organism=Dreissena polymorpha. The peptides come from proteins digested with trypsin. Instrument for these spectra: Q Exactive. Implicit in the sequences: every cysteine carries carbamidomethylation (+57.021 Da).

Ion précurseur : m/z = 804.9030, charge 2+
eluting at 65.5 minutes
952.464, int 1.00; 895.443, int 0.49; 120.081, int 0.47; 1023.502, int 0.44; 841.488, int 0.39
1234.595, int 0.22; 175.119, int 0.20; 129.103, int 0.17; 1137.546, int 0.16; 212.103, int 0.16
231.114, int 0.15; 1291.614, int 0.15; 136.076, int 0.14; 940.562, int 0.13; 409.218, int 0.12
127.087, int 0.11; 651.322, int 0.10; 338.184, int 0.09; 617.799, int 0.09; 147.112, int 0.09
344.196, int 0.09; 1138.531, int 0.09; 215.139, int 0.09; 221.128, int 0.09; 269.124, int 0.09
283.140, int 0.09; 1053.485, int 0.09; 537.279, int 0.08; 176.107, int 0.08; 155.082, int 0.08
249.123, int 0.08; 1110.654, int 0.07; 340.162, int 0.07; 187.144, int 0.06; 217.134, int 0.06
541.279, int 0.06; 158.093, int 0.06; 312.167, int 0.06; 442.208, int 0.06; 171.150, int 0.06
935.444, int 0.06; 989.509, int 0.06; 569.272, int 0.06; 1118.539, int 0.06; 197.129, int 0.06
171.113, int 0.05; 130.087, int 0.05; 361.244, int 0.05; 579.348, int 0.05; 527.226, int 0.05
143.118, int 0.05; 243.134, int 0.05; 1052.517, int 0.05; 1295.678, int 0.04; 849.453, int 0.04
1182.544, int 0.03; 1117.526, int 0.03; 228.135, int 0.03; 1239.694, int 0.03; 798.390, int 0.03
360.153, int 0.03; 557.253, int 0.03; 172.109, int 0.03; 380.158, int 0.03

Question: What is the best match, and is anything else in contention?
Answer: LGFGPNAGPFNQAYR - 99%

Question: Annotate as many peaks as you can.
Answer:
y8+: 952.46
y7+: 895.44
imm. F: 120.08
y9+: 1023.50
y11+: 1234.60
y1+: 175.12
y10+: 1137.55
int(PN): 212.10
y12+: 1291.61
imm. Y: 136.08
y3+: 409.22
int(GP-CO): 127.09
y5+: 651.32
y2+: 338.18
y11++: 617.80
int(GPN): 269.12
int(PNA): 283.14
y4+: 537.28
int(GP): 155.08
int(GPNA): 340.16
y1-NH3+: 158.09
y8-NH3+: 935.44
y10++: 569.27
b2+: 171.11
a2+: 143.12
y6+: 798.39

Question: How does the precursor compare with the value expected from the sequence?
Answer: +4.3 ppm, based on a calculated m/z of 804.8995.

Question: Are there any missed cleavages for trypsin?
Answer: None were missed.

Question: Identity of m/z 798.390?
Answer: m/z 798.390 is due to y6+, that is, the last 6 residues (FNQAYR), charge 1+.